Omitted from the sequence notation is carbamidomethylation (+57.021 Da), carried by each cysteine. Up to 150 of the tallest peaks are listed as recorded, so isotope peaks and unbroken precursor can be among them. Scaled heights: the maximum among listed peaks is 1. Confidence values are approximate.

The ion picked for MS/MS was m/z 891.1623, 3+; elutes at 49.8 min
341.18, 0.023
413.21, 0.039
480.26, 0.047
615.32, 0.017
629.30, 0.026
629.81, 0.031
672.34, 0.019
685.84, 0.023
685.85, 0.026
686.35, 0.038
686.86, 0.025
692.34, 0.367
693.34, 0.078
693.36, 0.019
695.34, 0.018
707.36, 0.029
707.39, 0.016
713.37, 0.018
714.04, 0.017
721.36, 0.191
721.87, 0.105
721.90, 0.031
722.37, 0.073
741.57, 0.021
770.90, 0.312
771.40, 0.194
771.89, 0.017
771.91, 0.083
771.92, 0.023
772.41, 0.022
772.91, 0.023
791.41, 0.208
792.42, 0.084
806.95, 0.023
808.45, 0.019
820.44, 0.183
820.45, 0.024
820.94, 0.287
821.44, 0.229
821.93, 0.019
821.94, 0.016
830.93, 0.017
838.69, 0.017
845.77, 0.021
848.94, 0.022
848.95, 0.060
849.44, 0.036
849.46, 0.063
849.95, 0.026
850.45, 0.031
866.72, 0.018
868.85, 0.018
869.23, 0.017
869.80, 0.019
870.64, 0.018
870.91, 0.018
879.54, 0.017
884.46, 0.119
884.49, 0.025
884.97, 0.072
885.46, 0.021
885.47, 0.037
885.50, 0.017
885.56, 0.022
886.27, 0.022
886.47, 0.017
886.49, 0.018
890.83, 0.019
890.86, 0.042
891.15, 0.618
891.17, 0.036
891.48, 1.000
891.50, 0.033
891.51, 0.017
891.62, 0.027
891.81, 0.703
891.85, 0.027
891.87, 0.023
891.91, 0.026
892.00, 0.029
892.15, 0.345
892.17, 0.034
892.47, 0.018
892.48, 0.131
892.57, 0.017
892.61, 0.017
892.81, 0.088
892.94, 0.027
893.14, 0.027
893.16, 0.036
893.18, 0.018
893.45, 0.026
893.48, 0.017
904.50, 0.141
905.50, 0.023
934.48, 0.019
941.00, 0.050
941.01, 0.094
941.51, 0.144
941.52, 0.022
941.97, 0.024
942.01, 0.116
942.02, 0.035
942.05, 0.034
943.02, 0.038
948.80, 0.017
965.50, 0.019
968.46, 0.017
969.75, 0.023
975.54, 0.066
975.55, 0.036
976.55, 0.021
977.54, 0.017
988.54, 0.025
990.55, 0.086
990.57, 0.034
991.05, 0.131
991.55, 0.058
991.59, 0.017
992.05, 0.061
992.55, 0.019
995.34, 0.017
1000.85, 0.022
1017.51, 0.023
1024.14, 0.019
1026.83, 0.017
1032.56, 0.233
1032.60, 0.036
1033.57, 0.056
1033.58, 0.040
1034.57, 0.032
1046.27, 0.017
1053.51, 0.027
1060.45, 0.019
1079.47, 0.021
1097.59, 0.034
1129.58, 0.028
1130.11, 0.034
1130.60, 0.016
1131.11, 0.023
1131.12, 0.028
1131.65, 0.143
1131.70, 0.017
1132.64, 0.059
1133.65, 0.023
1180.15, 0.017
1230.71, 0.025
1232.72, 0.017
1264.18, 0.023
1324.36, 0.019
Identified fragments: y4 = 480.26; y6 = 692.34; y7 = 791.41; y8 = 904.50; y9 = 975.54; y10 = 1032.56; y11 = 1131.65; y12 = 1230.71; y21++ = 1130.11; b4 = 413.21; b6 = 713.37; b11++ = 629.81; b12++ = 686.35; b13++ = 721.36; b14++ = 770.90; b15++ = 820.94; b16++ = 849.46; b17++ = 884.46; b18++ = 941.51; b19++ = 991.05; b6-H2O = 695.34; y6 isotope = 693.34; y7 isotope = 792.42; y8 isotope = 905.50
Candidate sequences: {"IAEVYHGRLAM[Oxidation]LAVVGALVPDYLGK": "firm, 99%"}
Mods: oxidation on M11 | Monoisotopic mass: 2670.4567 Da | Precursor mass error: +3.1 ppm | Bonds covered: 12 of 24 | Measured neutral mass: 2670.465 Da | Order taken from the database: I1-V4, Y5-H6, G7-M11, P20-D21, Y22-K25

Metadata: Organism of origin: Euglena gracilis. Guanidine lysis, reduction/alkylation, methanol/chloroform precipitation, Trypsin/Lys-C digestion; K-epsilon-GG peptide immunoaffinity enrichment; nanoElute 2 LC with timsTOF HT, 60 min DDA, FragPipe search. The enzyme used for digestion was trypsin. Expect fragment mass errors of up to 0.5 m/z.